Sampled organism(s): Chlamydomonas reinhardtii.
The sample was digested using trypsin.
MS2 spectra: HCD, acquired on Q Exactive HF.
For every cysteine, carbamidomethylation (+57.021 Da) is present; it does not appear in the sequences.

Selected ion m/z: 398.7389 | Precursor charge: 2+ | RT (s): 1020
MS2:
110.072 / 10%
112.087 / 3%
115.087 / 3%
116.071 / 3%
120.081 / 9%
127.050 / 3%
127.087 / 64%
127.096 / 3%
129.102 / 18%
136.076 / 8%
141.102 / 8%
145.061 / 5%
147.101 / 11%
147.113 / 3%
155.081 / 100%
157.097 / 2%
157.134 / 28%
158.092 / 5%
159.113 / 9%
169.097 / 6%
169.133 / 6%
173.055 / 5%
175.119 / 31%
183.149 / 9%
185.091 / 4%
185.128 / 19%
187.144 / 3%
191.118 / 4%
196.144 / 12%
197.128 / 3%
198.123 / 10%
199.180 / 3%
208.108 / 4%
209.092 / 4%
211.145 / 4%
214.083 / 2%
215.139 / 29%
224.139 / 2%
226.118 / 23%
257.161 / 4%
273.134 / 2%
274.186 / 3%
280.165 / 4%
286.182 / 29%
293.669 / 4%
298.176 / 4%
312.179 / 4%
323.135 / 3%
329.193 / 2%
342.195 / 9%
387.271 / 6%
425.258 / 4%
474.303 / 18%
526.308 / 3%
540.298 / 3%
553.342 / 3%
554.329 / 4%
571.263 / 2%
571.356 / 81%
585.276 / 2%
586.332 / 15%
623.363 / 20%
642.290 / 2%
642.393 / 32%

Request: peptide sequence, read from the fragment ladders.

For precursor m/z 398.7389 and charge 2+: neutral mass 795.463 Da.

Reading the y ions from the C-terminus, with water plus a proton (19.018) as the start:
y1 175.119: +156.101 = R
y2 274.186: +99.067 = V
y3 387.271: +113.085 = L/I
y4 474.303: +87.032 = S
y5 571.356: +97.053 = P
y6 642.393: +71.037 = A
Taking the last y ion from MH+ leaves 154.08 = a gap that could be G + P

Stepping through the b ions from the N-terminus, beginning from a proton (1.007):
b2 155.081: +154.074 = a gap that could be G + P
b3 226.118: +71.037 = A

Reading, N- to C-terminus: [154.074 Da]APSLVR (unresolved stretches are given as masses). L = Leu or Ile.

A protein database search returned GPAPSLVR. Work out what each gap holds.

154.074: GP, 154.074 by calculation
The peptide's calculated mass is 795.460 Da.

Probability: 99%
Peak labels:
  112.087 immonium R-NH3
  127.087 a2+
  141.102 int(PA-CO)
  155.081 b2+
  157.097 int(PS-CO)
  158.092 y1-NH3+
  169.097 int(PA)
  175.119 y1+
  185.091 int(PS)
  198.123 a3+
  208.108 b3-H2O+
  226.118 b3+
  257.161 y2-NH3+
  274.186 y2+
  280.165 int(PSL-H2O)
  286.182 y5++
  298.176 int(PSL)
  387.271 y3+
  474.303 y4+
  553.342 y5-H2O+
  554.329 y5-NH3+
  571.356 y5+
  642.393 y6+